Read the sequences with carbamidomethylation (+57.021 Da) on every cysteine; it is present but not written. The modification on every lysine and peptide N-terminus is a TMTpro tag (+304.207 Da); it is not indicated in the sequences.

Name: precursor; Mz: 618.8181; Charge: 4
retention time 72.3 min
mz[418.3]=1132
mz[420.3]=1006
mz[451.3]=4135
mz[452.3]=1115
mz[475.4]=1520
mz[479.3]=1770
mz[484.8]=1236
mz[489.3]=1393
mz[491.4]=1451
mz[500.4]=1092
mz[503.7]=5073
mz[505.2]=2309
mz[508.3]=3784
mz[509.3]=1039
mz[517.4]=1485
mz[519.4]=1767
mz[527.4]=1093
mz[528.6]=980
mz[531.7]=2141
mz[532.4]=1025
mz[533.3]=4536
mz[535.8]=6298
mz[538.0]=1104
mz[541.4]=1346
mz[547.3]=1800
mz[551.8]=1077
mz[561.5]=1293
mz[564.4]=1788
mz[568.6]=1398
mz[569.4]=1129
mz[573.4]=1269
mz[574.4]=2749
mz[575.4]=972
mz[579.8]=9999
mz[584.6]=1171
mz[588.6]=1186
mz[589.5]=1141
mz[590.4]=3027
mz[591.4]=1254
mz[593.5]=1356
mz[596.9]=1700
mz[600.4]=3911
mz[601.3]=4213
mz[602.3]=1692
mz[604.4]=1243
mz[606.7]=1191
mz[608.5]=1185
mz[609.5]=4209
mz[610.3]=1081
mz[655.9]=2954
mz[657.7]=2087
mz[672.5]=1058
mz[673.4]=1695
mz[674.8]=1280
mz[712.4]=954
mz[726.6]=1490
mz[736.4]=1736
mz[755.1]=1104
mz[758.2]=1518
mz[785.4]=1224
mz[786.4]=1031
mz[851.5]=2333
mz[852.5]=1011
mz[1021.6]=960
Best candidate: LCIEHVEEHGLDIDGIYR (almost certain)
Modified residues: only the fixed ones; Chemical formula: C102[13C]7H171N27[15N]2O34S; Monoisotopic mass: 2471.2439 Da; Error: -0.3 ppm; Explained intensity: 30%; Cleavages seen: 8 of 17; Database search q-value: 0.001; From protein: Rho GTPase-activating protein 12 (ARHGAP12, Q8IWW6); Order taken from the database: C2-E7, E8-H9, I13-D14, I16-R18
Identified fragments:
418.3	b1
451.3	y3
452.3	y3 isotope
503.7	b10 3+
508.3	y4
509.3	y4 isotope
579.8	y10 2+ or b12 3+
593.5	b7 2+
673.4	b3-H2O
726.6	b9 2+
736.4	y6
755.1	b10 2+
851.5	y7
852.5	y7 isotope
1021.6	y9

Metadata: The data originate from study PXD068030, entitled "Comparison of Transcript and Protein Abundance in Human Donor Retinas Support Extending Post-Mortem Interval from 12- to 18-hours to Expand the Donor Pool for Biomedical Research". Sample organism: Homo sapiens. Experimental condition: material: retina (macular punch inferior to fovea); mixed in multiplex: post-mortem interval 12 h and 18 h, 7 donors; fraction: high pH fraction 21% acetonitrile. The sample was digested using trypsin. MS2 spectra: CID, acquired on Orbitrap Eclipse. Fragment m/z values are accurate only to about 0.5.